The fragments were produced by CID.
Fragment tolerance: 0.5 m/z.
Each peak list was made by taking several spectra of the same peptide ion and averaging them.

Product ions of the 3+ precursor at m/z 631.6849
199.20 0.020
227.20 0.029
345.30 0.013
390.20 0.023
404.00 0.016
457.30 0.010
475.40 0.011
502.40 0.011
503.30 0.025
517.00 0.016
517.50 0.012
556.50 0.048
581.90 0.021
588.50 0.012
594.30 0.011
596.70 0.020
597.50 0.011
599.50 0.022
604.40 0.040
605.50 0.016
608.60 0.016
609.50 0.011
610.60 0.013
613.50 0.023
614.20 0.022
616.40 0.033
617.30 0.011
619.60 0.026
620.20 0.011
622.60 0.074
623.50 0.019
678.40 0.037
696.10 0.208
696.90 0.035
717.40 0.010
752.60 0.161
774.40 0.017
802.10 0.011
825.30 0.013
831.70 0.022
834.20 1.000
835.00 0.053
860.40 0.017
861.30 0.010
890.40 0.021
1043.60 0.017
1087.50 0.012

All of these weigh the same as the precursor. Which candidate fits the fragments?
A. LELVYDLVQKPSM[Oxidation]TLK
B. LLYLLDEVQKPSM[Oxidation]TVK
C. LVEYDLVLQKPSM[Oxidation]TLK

B, peptide LLYLLDEVQKPSM[Oxidation]TVK.

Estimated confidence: confident, 99%
Matched peaks: 678.40 = y6, 581.90 = y10 2+, 696.10 = y12 2+, 752.60 = y13 2+, 834.20 = y14 2+, 556.50 = y14 3+, 890.40 = y15 2+, 227.20 = b2, 390.20 = b3, 503.30 = b4, 616.40 = b5, 199.20 = a2, 617.30 = b5 13C